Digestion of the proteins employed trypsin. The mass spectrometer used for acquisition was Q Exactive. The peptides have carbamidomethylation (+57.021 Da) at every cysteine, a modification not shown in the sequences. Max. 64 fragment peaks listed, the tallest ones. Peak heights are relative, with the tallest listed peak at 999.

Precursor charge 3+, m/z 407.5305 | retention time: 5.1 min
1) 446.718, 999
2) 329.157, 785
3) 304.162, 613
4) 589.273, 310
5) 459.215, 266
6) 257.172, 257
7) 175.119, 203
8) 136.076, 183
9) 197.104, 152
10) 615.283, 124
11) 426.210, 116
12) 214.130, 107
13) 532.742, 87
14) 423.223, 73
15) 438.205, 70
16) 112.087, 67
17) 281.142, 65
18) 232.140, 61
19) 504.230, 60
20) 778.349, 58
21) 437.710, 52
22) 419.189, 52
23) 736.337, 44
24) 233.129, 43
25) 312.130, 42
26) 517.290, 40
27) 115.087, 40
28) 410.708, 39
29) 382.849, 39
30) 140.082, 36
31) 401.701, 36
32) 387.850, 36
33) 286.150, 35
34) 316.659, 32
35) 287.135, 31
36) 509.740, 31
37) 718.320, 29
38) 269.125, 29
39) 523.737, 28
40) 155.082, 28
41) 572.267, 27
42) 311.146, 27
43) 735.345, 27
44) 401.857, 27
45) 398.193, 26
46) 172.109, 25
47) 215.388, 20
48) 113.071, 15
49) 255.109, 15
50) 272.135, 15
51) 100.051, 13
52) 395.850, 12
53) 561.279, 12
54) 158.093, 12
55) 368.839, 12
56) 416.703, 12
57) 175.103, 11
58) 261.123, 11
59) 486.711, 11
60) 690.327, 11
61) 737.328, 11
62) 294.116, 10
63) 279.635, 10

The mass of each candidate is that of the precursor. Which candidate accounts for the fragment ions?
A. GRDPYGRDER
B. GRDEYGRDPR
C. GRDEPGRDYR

It is A, GRDPYGRDER. Matched b and y ions by option: 14 for A, 6 for B and 6 for C.

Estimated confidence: firm
Ion assignments:
m/z 175.119: y1
m/z 304.162: y2
m/z 419.189: y3
m/z 316.659: y5²⁺
m/z 398.193: y6²⁺
m/z 446.718: y7²⁺
m/z 504.230: y8²⁺
m/z 214.130: b2
m/z 329.157: b3
m/z 426.210: b4
m/z 589.273: b5
m/z 401.701: b7²⁺
m/z 459.215: b8²⁺
m/z 523.737: b9²⁺
m/z 158.093: y1-NH3
m/z 286.150: y2-H2O
m/z 287.135: y2-NH3
m/z 279.635: y4-NH3²⁺
m/z 615.283: y5-NH3
m/z 778.349: y6-NH3
m/z 437.710: y7-H2O²⁺
m/z 438.205: y7-NH3²⁺
m/z 197.104: b2-NH3
m/z 311.146: b3-H2O
m/z 312.130: b3-NH3
m/z 561.279: a5
m/z 401.857: precursor-NH3³⁺
m/z 233.129: PY-CO internal
m/z 261.123: PY internal
m/z 272.135: RD internal
m/z 718.320: PYGRDE internal
m/z 112.087: imm(R-NH3)
m/z 136.076: imm(Y)